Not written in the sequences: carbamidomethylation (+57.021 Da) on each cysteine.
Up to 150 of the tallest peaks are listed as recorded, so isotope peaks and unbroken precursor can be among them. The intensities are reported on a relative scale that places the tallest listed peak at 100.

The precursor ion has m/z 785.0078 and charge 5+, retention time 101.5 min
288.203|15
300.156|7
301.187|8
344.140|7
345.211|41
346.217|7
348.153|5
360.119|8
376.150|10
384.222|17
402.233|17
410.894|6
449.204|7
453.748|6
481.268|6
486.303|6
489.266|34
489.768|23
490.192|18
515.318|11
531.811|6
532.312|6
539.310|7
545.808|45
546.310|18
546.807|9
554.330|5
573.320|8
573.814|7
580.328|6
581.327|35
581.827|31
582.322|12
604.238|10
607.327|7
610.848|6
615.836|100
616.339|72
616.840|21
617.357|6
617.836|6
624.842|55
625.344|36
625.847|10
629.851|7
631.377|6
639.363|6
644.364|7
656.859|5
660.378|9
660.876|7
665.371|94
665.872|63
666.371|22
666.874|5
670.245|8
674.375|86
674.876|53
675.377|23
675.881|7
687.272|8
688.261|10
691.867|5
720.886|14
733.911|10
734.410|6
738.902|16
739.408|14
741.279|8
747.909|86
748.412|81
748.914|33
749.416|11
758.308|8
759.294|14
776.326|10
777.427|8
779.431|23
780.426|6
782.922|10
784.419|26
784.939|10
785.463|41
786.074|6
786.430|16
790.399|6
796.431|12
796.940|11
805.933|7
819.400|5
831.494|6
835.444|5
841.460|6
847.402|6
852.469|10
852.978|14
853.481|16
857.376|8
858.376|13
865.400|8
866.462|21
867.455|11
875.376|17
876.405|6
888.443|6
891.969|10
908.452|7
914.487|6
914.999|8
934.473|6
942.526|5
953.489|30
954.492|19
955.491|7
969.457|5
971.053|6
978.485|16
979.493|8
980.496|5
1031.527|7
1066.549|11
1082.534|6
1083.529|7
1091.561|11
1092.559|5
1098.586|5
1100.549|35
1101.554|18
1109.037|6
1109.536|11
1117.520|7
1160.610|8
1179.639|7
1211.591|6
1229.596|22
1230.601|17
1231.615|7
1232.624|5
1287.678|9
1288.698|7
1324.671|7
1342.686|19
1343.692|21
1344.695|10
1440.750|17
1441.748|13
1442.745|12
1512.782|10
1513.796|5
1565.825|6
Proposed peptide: RKDHGLQAALASVFPIPDYNNTAVLEFSSYTLGTPK - 99%
Chemical formula: C178H274N46O54; Error: -2.1 ppm; Share of listed intensity explained: 67%; Cleavages seen: 20 of 35; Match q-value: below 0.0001; Protein match: DNA-directed RNA polymerase subunit beta (rpoB, A0A0K2GAJ6); Residues: 48-83; Species: Nitrospira moscoviensis; Neutral mass: 3920.003 Da
Fragment matches: y3 = 345.211, y4 = 402.233, y5 = 515.318, y7 = 779.431, y8 = 866.462, y9 = 953.489, y10 = 1100.549, y11 = 1229.596, y12 = 1342.686, y14 = 1512.782, y20++ = 1109.037, b7 = 835.444, b8++ = 453.748, b9++ = 489.266, b10++ = 545.808, b11++ = 581.327, b12++ = 624.842, b13++ = 674.375, b14++ = 747.909, b15++ = 796.431, b16++ = 852.978, y4-H2O = 384.222, y10-NH3 = 1083.529, y11-H2O = 1211.591, y12-H2O = 1324.671, b12-H2O++ = 615.836, b13-H2O++ = 665.371, b14-H2O++ = 738.902, internal-PDY = 376.150, internal-PDYN = 490.192, internal-PDYNN = 604.238, y3 isotope = 346.217, b9++ isotope = 489.768, b10++ isotope = 546.310, b10++ 2nd isotope = 546.807, b11++ isotope = 581.827, b12-H2O++ isotope = 616.339, b12-H2O++ 2nd isotope = 616.840, b12++ isotope = 625.344, b12++ 2nd isotope = 625.847, b13-H2O++ isotope = 665.872, b13-H2O++ 2nd isotope = 666.371, b13-H2O++ 3rd isotope = 666.874, b13++ isotope = 674.876, b13++ 2nd isotope = 675.377, b13++ 3rd isotope = 675.881, b14-H2O++ isotope = 739.408, b14++ isotope = 748.412, b14++ 2nd isotope = 748.914, b14++ 3rd isotope = 749.416, b16++ isotope = 853.481, y9 isotope = 954.492, y9 2nd isotope = 955.491, y10 isotope = 1101.554, y20++ isotope = 1109.536, y11 isotope = 1230.601, y12 isotope = 1343.692, y12 2nd isotope = 1344.695, y14 isotope = 1513.796

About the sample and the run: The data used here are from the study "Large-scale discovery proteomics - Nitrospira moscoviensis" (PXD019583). The biological material was derived from Nitrospira moscoviensis. Sample conditions: run type: fraction series; strain: M-1; genome: NZ_CP011801.1; material: cells; medium: NOB mineral salts medium with nitrite; setting: membrane bioreactor, steady state; extract: soluble protein fraction, high pH reversed-phase fractionated; fraction: high pH fraction 8. Proteolysis was carried out with trypsin. Which instrument? Q Exactive.